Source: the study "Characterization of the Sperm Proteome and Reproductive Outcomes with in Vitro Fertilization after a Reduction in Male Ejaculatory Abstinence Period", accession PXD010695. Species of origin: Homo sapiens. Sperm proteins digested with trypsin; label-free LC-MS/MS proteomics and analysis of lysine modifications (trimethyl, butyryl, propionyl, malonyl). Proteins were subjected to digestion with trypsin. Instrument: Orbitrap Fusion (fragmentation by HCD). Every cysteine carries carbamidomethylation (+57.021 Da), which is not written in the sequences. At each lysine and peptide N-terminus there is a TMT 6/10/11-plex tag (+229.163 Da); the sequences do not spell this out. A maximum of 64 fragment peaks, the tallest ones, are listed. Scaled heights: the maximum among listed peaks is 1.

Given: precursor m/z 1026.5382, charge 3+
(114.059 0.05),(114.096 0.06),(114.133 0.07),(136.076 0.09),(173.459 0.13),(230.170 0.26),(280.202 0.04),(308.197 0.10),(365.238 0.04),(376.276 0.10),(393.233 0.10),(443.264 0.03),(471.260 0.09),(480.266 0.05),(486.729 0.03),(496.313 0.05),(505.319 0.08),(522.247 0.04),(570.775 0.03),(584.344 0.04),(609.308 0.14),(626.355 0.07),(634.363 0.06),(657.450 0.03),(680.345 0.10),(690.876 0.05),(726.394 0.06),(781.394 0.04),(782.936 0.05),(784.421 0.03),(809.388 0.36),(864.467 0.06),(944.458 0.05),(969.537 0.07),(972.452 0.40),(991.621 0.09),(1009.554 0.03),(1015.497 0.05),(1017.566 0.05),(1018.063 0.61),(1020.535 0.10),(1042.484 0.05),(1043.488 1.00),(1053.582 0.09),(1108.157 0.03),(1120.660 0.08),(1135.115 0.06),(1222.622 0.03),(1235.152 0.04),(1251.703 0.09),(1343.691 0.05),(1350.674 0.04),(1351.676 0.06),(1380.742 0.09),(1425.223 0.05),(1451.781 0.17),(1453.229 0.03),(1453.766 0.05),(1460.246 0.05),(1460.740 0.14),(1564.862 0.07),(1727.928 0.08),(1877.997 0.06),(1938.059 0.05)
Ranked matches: {"YSEAEYAPPIYIAEMEKEEK": 0.99}
PTMs: only the fixed ones | Calculated mass: 3076.5923 Da | Bonds covered: 18 of 19 | Protein: Nuclear pore membrane glycoprotein 210-like (NUP210L, Q5VU65) | Residues: 193-212 | Species: Homo sapiens | Residues the ladder does not order: P9-I10
Labelled peaks:
y1 +K 376.276
y2 +E 505.319
y3 +E 634.363
y4 +K 991.621
y4++ 496.313
y5 +E 1120.660
y6 +M 1251.703
y6++ 626.355
y7 +E 1380.742
y7++ 690.876
y8 +A 1451.781
y8++ 726.394
y9 +I 1564.862
y9++ 782.936
y10 +Y 1727.928
y10++ 864.467
y12 +PI 1938.059
y12++ 969.537
y13++ +P 1018.063
y14++ +A 1053.582
y15++ +Y 1135.115
y17++ +AE 1235.152
b1 +Y 393.233
b2 +S 480.266
b3 +E 609.308
b4 +A 680.345
b5 +E 809.388
b6 +Y 972.452
b7 +A 1043.488
b10 +PPI 1350.674
b17++ 1222.622
b19++ +EE 1351.676
y13-NH3++ 1009.554
a1 365.238
a5 781.394
a6 944.458
a7 1015.497
precursor-H2O+++ 1020.535
internal PPI 308.197
internal PPIY 471.260
internal PPIYI 584.344
imm. Y 136.076
tag ion 230.170